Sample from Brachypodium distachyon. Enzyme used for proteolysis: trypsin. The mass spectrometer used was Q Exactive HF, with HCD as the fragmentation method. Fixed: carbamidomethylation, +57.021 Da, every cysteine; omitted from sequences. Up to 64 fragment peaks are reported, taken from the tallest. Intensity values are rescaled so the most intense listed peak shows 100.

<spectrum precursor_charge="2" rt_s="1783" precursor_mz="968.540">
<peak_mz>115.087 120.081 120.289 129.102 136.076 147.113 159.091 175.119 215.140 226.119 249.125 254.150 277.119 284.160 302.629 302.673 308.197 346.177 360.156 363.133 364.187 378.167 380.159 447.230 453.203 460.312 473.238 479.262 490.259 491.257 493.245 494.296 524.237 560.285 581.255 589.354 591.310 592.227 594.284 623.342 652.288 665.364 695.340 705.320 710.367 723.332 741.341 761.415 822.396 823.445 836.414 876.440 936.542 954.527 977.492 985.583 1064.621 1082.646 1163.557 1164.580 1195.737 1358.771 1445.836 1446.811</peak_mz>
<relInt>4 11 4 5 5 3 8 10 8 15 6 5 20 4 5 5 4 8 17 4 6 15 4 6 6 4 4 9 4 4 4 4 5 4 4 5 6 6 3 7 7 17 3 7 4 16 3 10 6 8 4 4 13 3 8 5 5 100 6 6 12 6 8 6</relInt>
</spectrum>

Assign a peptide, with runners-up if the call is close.
#1 FETLSYLPPLSVESLLK [99%]

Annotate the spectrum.
120.081,immonium F
129.102,y1-H2O
136.076,immonium Y
147.113,y1
215.140,internal TL
249.125,a2
277.119,b2
308.197,internal LPP
346.177,internal LSY-H2O
360.156,b3-H2O
364.187,internal LSY
378.167,b3
460.312,y4
473.238,b4-H2O
491.257,b4
494.296,internal PPLSV
589.354,y5
623.342,internal PPLSVE
723.332,b6-H2O
741.341,b6
836.414,b7-H2O
985.583,y9
1064.621,y10-H2O
1082.646,y10
1195.737,y11
1358.771,y12
1445.836,y13